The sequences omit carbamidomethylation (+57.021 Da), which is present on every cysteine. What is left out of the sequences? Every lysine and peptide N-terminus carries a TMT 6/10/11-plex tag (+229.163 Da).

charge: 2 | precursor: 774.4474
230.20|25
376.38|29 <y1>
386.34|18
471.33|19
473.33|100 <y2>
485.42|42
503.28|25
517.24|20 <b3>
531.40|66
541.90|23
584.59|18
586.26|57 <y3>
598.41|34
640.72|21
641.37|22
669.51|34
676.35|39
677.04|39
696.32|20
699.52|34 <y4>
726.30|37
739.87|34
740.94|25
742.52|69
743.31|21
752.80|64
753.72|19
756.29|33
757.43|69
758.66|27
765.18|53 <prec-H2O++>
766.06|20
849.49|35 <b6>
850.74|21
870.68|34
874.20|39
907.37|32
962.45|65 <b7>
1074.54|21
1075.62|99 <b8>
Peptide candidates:
  ASECTAILPK, 99%
Elemental formula: C62[13C]8H120N14[15N]2O20S
Bonds covered: 5 of 9
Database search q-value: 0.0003
Protein: 5'-3' exoribonuclease 2 (PAPYR_5818, A0ABQ8UNX3)
Organism: Paratrimastix pyriformis
Observed mass: 1546.880 Da

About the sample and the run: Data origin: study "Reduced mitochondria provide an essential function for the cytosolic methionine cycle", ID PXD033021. Species of origin: Paratrimastix pyriformis. The sample: material: cells; tmt channels: differential centrifugation subcellular fractions (LOPIT). The peptides come from proteins digested with trypsin. MS2 spectra: CID, acquired on Orbitrap Fusion. MS2 resolution: low (0.5 m/z tolerance).